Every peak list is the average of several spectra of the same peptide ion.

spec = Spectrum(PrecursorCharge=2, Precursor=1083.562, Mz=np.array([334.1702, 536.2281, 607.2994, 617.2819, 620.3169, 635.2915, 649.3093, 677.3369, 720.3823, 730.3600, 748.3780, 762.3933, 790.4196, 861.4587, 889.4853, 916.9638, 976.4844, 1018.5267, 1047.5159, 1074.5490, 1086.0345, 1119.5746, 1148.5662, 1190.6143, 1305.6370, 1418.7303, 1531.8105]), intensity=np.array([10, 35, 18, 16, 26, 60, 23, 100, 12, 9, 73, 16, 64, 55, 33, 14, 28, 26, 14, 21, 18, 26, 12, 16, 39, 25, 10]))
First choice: YAVSDVLLDATEVLGGDSTLK
Probability: 99%
Modified residues: none; Calculated monoisotopic mass: 2165.1103 Da; Share of listed intensity explained: 90%; Order not shown by the fragments: Y1-V3, S4-D5, G16-K21
What each peak is: 677.3369 (y7), 748.3780 (b7), 790.4196 (y8), 635.2915 (b6), 861.4587 (b8), 1305.6370 (y13), 536.2281 (b5), 889.4853 (y9), 976.4844 (b9), 1018.5267 (y10), 620.3169 (y6), 1119.5746 (y11), 1074.5490 (parent-H2O^2+), 607.2994 (a6), 1190.6143 (y12), 617.2819 (b6-H2O), 1047.5159 (b10), 916.9638 (y18^2+), 720.3823 (a7), 1148.5662 (b11), 1531.8105 (y15), 334.1702 (b3), 730.3600 (b7-H2O)

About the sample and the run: The sample comes from Zea mays. The experiment used CID for fragmentation.